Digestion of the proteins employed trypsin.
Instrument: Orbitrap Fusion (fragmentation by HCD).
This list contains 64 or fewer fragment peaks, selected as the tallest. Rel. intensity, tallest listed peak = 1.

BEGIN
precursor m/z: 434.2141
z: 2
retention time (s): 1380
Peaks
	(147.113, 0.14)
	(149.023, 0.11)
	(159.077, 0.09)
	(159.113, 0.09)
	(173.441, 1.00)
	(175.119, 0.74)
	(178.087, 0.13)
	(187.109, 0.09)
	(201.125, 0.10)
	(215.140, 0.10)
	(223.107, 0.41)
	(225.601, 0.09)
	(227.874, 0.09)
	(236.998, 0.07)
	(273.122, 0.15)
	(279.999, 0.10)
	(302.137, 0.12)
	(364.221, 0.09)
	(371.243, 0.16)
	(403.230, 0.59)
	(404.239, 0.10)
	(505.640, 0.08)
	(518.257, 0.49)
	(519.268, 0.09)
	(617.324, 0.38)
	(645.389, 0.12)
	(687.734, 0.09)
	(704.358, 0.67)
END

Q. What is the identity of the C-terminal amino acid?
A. The residue is arginine (R).

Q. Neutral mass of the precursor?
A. That works out to 866.414 Da: (m/z − 1.00728) × 2.

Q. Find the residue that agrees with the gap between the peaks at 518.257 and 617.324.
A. Between the peaks lies a gap of 99.067, matching valine (V), for which the residue mass is 99.068.

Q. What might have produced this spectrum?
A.
  YSVDIDR, 99%

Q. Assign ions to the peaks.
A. [(175.119, "y1+"), (403.230, "y3+"), (518.257, "y4+"), (617.324, "y5+"), (704.358, "y6+"), (273.122, "y2-NH3+"), (223.107, "a2+"), (159.113, "int SV-CO"), (187.109, "int SV"), (302.137, "int SVD")]

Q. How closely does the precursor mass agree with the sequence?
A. The error is +0.3 ppm relative to the theoretical m/z of 434.2140.